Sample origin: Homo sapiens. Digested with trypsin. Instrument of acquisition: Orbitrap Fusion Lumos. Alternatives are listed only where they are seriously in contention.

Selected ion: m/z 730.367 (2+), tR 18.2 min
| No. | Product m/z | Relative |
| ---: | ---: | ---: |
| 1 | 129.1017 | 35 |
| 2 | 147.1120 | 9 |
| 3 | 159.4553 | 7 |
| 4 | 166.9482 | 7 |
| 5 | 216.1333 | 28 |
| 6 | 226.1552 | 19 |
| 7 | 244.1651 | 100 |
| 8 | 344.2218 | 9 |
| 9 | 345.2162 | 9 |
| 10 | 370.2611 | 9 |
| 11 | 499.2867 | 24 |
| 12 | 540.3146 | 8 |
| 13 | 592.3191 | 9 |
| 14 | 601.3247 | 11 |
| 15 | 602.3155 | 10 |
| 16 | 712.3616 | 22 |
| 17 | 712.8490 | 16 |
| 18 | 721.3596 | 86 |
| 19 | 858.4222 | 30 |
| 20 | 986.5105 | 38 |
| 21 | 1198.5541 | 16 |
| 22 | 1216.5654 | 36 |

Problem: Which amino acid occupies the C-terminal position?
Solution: Lysine [K].

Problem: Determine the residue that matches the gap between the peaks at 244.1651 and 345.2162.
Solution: A gap of 101.0511 fits threonine (T), residue mass 101.0477.

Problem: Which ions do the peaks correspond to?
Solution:
147.1120,y1 +K
244.1651,y2 +P
345.2162,y3 +T
499.2867,y5 +PG
858.4222,y8 +EET
986.5105,y9 +K
601.3247,y11++ +SK
602.3155,b5
1216.5654,b11
129.1017,y1-H2O
226.1552,y2-H2O
712.3616,y7-NH3
592.3191,y11-H2O++
1198.5541,b11-H2O
721.3596,precursor-H2O++
216.1333,int(SK)

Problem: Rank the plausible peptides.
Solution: EESKKEETPGTPK
P(correct): 99%

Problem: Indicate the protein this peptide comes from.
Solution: Translocation protein SEC62 (SEC62, Q99442), residues 148 to 160.